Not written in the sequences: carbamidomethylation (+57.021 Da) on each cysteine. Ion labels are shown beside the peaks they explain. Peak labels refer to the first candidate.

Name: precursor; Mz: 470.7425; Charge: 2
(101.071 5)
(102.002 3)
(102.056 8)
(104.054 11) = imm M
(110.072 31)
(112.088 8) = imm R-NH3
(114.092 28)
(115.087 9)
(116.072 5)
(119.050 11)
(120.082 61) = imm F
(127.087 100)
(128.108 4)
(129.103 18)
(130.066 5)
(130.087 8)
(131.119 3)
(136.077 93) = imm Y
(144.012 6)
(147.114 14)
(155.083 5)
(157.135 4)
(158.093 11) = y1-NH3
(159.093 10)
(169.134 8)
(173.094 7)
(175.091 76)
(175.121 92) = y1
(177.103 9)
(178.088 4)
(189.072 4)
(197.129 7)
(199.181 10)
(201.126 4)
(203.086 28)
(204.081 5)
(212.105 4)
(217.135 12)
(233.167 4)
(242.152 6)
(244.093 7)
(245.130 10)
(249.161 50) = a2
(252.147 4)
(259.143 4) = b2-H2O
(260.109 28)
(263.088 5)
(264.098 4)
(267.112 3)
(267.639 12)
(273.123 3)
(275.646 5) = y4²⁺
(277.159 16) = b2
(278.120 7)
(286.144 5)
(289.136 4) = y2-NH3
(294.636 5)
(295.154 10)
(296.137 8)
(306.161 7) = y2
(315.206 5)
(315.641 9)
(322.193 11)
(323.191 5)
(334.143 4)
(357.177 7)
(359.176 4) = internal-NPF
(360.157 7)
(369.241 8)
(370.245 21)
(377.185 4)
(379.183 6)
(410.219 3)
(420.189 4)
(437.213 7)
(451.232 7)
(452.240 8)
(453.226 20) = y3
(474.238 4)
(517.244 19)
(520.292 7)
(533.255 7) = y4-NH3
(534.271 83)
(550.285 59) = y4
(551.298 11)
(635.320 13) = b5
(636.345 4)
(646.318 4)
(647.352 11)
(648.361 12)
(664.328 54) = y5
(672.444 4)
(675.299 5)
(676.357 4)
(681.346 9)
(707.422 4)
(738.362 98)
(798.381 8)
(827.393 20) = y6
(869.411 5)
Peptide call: LYNPFMR (99%)
Intensity explained: 35% | Backbone bonds with an ion: 6 of 6 | Measured neutral mass: 939.470 Da

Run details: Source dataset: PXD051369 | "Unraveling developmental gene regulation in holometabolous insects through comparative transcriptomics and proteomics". The sample under study is from Bombyx mori. The sample: material: whole animal; time: egg, freshly laid (white); stage: egg. Protease used: trypsin. Spectra from Orbitrap Exploris 480, fragmentation method HCD.